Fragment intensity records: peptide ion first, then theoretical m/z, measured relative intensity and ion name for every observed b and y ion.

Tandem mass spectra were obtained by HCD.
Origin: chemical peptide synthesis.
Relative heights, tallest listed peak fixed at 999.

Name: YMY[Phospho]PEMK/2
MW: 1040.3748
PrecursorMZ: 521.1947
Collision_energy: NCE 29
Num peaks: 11
147.11 200 y1+
278.15 300 y2+
295.11 220 b2+
407.20 20 y3+
439.66 140 y6++
504.25 609 y4+
538.14 340 b3+
747.28 999 y5+
764.24 160 b5+
878.32 809 y6+
895.28 20 b6+

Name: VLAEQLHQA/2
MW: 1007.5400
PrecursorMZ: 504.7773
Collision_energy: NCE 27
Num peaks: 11
213.16 400 b2+
218.11 30 y2+
284.20 60 b3+
355.17 120 y3+
398.70 50 y7++
455.24 70 y8++
468.26 50 y4+
596.32 90 y5+
725.36 180 y6+
796.39 999 y7+
909.48 160 y8+

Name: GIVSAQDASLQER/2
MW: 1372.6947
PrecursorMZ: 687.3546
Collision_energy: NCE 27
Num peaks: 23
171.11 370 b2+
175.12 60 y1+
270.18 260 b3+
304.16 110 y2+
357.21 130 b4+
428.25 50 b5+
432.22 170 y3+
473.73 90 y8++
509.25 50 y9++
545.30 110 y4+
552.77 70 y10++
556.31 30 b6+
602.30 320 y11++
632.34 300 y5+
671.34 30 b7+
703.37 320 y6+
742.37 30 b8+
818.40 559 y7+
829.41 30 b9+
946.46 729 y8+
1017.50 440 y9+
1104.53 999 y10+
1203.60 170 y11+